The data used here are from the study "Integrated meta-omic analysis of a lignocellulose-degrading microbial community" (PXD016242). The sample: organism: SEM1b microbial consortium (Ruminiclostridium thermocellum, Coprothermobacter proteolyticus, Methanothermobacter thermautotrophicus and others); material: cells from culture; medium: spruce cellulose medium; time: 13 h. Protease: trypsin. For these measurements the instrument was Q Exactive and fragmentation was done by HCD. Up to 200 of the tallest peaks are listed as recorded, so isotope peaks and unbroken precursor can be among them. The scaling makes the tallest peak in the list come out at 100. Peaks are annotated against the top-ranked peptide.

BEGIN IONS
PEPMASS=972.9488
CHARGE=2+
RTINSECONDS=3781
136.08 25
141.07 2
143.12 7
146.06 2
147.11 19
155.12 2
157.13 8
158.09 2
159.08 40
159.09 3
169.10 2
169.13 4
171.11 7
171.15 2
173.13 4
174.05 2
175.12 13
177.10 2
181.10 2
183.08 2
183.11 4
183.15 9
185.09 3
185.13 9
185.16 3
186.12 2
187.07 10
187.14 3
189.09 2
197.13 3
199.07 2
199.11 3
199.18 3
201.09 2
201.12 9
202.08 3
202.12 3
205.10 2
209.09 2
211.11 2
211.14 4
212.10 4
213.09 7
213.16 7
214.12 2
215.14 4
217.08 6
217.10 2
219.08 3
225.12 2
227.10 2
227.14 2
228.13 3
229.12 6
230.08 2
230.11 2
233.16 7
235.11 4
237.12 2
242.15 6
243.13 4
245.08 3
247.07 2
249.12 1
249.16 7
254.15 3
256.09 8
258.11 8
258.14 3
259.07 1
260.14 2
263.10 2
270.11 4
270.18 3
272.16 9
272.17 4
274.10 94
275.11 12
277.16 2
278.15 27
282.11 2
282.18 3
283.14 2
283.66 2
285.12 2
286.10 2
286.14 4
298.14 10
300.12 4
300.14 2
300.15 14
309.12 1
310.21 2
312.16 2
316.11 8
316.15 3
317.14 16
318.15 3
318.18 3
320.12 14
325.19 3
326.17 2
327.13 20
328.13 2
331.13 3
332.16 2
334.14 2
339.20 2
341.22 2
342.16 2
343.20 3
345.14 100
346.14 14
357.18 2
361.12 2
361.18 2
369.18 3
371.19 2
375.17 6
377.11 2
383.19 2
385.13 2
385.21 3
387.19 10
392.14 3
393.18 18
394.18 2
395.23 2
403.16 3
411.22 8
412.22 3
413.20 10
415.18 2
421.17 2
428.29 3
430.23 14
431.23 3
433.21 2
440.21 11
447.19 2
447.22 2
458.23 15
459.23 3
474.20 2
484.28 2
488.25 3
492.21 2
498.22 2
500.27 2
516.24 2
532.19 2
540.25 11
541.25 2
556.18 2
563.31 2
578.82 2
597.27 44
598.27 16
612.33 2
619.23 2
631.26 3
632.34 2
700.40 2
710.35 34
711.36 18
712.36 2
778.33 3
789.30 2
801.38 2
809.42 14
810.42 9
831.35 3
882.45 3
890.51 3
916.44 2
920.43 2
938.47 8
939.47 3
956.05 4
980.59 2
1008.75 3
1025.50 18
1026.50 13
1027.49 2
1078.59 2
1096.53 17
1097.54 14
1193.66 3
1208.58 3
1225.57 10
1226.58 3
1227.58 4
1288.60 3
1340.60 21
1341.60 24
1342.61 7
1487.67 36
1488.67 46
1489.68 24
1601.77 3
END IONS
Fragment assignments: b4 (345.14) | b3 (274.10) | y13 13C (1488.67) | y5 (597.27) | b2 (159.08) | y13 (1487.67) | y6 (710.35) | y2 (278.15) | y13 13C2 (1489.68) | y12 13C (1341.60) | y12 (1340.60) | b4-H2O (327.13) | y1 (147.11) | y3 (393.18) | y6 13C (711.36) | y9 (1025.50) | y10 (1096.53) | y5 13C (598.27) | a4 (317.14) | b5 (458.23) | int. GFD (320.12) | y7 (809.42) | int. DAI (300.15) | a5 (430.23) | y10 13C (1097.54) | b4 13C (346.14) | y9 13C (1026.50) | b3 13C (275.11) | y4 (540.25) | b5-H2O (440.21) | int. ASEV (387.19) | y11 (1225.57) | int. AD (187.07) | int. SEV-H2O (298.14) | int. AI (185.13) | int. EV-CO (201.12) | y7 13C (810.42) | int. AI-CO (157.13) | y8 (938.47) | b3-H2O (256.09) | int. ADA (258.11) | int. DEA (316.11) | int. LG (171.11) | int. VL (213.16) | y12 13C2 (1342.61) | int. LG-CO (143.12) | int. SE (217.08) | int. EV (229.12) | y3-H2O (375.17) | y11 13C2 (1227.58) | int. FD-CO (235.11) | int. SEV (316.15) | a4 13C (318.15) | b5 13C (459.23) | int. FDE (392.14) | b8-H2O (831.35) | int. VL-CO (185.16) | int. DM-CO (219.08) | y11 13C (1226.58) | a5 13C (431.23) | y8 13C (939.47) | int. DE (245.08) | int. VLG (270.18) | int. LGF (318.18) | y4 13C (541.25) | int. SE-H2O (199.07) | int. LGFD (433.21) | y17-H2O²⁺ (920.43) | int. GF-CO (177.10) | b4-H2O 13C (328.13) | int. DAIF (447.22) | y3 13C (394.18) | int. GF (205.10) | int. EA (201.09) | y6 13C2 (712.36) | int. ADAI (371.19) | int. EV-H2O (211.11) | int. FD (263.10) | y2-H2O (260.14) | int. DM (247.07) | int. SE-CO (189.09) | b2-H2O (141.07) | int. EA-H2O (183.08)
Ranked matches:
1. SADAIFDEASEVLGFDMK	0.99
PTMs: none | Mass error: +0.4 ppm | Explained intensity: 74% | Species: Acetivibrio thermocellus | Neutral mass: 1943.883 Da | Order not fixed by the main ion series: S1-A2